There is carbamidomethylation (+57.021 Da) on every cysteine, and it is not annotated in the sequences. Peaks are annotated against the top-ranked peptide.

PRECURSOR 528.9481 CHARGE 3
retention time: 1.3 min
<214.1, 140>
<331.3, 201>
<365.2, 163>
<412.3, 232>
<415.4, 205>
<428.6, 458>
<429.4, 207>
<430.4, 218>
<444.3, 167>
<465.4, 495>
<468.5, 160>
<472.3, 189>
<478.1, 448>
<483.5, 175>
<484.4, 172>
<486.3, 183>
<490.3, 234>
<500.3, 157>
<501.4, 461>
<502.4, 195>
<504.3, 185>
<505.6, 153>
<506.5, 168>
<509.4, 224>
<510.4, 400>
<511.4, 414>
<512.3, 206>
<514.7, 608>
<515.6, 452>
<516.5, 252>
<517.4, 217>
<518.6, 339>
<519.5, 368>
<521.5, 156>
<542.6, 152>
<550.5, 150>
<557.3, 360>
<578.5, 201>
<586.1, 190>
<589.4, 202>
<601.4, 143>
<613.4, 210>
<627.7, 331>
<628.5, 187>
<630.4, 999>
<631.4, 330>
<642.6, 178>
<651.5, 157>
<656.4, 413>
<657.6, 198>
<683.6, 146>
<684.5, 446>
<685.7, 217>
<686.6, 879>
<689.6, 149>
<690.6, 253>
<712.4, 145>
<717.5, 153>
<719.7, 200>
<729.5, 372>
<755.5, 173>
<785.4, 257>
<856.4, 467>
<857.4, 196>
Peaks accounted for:
331.3  y3 +LAK
430.4  y4 +V
501.4  y5 +A
630.4  y6 +E
729.5  y7 +V
365.2  y7++
465.4  y9++ +Q(+0.98)A
686.6  y13++
214.1  b2 +NV
656.4  b6
785.4  b7 +Q(+0.98)
856.4  b8 +A
428.6  b8++
478.1  b9++ +V
578.5  b11++ +EA
627.7  b12++ +V
684.5  b13++ +L
412.3  y4-H2O
613.4  y6-NH3
502.4  y5 iso1
631.4  y6 iso1
857.4  b8 iso1
Interpretation: NVALEEQ(+0.98)AVEAVLAK (fairly high, 95%)
Molecular formula: C69H117N17O25; Theoretical neutral mass: 1583.8407 Da; Mass error: -11.5 ppm; Bond coverage: 9 of 14; Neutral mass: 1583.822 Da

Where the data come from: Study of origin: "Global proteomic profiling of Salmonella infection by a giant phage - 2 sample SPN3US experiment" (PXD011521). Enzyme: trypsin. Spectrometer: LTQ Orbitrap Velos. Low-resolution MS/MS; allow 0.5 m/z on fragment masses.